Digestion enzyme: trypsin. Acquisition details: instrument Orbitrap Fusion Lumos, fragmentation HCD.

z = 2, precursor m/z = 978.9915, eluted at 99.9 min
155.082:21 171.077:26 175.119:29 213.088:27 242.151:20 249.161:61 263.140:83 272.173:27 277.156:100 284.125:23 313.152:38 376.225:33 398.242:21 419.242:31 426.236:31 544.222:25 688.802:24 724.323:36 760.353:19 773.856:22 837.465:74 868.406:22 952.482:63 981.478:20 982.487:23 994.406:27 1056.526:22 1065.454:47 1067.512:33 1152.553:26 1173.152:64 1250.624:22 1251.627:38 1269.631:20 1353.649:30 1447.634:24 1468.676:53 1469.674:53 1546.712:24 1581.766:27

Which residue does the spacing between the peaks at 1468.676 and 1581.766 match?
Observed 113.090, residue mass 113.084, matched to leucine or isoleucine (L/I).

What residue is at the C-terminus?
R = arginine.

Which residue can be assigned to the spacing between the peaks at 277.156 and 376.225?
Delta = 99.069; match: valine (V) (residue mass 99.068).

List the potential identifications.
IYVLDGTQN[+0.9840]DTAFVFPR
Conf.: 98%

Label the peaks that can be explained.
175.119 (y1), 249.161 (a2), 272.173 (y2), 277.156 (b2), 376.225 (b3), 419.242 (y3), 837.465 (y7), 1067.512 (y9), 1353.649 (y12), 1468.676 (y13), 1469.674 (y13 13C), 1581.766 (y14)

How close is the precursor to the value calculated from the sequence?
Computed m/z 978.9887, giving +2.8 ppm error.